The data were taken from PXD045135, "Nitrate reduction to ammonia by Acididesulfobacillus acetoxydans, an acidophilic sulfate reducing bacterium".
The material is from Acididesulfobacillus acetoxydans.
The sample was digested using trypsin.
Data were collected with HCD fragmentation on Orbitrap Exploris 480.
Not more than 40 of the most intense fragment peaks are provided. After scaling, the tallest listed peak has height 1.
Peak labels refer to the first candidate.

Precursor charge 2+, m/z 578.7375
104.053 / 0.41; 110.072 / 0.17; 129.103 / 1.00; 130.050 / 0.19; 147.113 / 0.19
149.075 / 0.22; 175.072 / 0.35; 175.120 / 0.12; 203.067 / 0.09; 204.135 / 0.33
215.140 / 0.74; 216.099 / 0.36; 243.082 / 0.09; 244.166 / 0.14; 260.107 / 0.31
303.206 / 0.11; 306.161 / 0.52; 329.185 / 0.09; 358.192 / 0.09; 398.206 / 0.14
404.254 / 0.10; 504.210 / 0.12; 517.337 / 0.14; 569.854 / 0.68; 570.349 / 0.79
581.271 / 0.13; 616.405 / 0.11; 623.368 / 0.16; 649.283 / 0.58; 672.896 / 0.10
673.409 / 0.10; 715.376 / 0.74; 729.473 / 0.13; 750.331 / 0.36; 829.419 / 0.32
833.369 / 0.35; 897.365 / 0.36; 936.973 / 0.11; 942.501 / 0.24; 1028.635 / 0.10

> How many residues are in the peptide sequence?
Residue count: 9.

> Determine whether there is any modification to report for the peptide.
Yes, report oxidation on M3.

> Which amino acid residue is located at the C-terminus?
Arginine, written R.

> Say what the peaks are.
immonium M 104.053, y(1) 175.120, b(2)-NH3 243.082, b(2) 260.107, y(2) 306.161, y(8)-H2O^2+ 504.210, y(5) 649.283, y(6) 750.331, y(7)-CH4SO 833.369, y(7) 897.365

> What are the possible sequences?
MQM[Oxidation]TPMDMR
Confidence in the match: secure
Next best: none found
Apparently also in the isolation window: QGNKLVLTVGK, 2+, precursor 578.86. Ions: y(1) 147.113, y(2) 204.135, y(3) 303.206, y(4) 404.254, y(5) 517.337, y(6) 616.405